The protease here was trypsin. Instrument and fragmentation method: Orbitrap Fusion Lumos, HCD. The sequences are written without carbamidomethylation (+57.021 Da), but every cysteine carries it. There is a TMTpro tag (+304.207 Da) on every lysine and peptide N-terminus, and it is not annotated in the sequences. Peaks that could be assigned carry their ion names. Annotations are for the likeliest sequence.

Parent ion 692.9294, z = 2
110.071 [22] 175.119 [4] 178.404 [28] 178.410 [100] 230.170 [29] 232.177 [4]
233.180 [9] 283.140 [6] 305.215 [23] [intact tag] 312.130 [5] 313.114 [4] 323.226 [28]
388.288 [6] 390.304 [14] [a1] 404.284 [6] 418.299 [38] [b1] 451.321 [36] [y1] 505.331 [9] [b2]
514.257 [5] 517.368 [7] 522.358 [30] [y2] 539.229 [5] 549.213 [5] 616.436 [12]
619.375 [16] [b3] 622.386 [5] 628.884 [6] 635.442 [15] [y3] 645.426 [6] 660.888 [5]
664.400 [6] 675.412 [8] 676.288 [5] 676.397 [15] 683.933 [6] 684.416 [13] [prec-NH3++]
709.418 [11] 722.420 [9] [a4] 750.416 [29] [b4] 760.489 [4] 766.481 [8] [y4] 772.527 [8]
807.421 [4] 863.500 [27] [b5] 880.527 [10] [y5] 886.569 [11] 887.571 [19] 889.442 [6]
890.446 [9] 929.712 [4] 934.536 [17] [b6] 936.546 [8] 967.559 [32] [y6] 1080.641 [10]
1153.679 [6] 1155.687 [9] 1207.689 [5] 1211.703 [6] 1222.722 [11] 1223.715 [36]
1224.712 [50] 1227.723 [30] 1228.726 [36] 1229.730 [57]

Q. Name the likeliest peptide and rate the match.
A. ISNMIAK (near certain)

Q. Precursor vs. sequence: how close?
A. Error +2.7 ppm vs. calculated m/z 692.9275.

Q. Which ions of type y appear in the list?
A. y1, y2, y3, y4, y5 and y6.

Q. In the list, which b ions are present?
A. b1, b2, b3, b4, b5 and b6.

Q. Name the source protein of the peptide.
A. Checkpoint protein HUS1 (HUS1, O60921), residues 19 to 25.